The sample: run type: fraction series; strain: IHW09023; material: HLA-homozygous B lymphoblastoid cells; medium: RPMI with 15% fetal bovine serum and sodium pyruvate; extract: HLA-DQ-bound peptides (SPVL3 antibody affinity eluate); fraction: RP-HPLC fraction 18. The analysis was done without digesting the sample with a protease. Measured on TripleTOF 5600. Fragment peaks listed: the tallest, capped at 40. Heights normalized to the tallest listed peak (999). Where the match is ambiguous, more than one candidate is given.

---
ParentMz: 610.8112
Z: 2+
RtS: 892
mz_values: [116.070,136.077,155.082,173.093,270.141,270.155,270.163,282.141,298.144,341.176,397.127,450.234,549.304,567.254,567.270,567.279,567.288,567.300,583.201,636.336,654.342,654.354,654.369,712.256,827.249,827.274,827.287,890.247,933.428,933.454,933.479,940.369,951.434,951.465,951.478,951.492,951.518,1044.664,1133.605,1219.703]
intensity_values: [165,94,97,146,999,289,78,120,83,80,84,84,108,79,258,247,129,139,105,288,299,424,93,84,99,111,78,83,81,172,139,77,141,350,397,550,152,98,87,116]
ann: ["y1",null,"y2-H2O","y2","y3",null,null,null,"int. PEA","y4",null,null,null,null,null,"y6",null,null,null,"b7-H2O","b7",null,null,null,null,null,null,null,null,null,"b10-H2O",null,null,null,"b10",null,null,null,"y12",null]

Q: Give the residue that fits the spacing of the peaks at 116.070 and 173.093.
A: The gap comes to 57.023. The residue that fits is glycine (G), residue mass 57.021.

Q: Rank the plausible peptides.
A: SPAPTTVPEAPGP
Certainty: firm, 99%
Also possible: none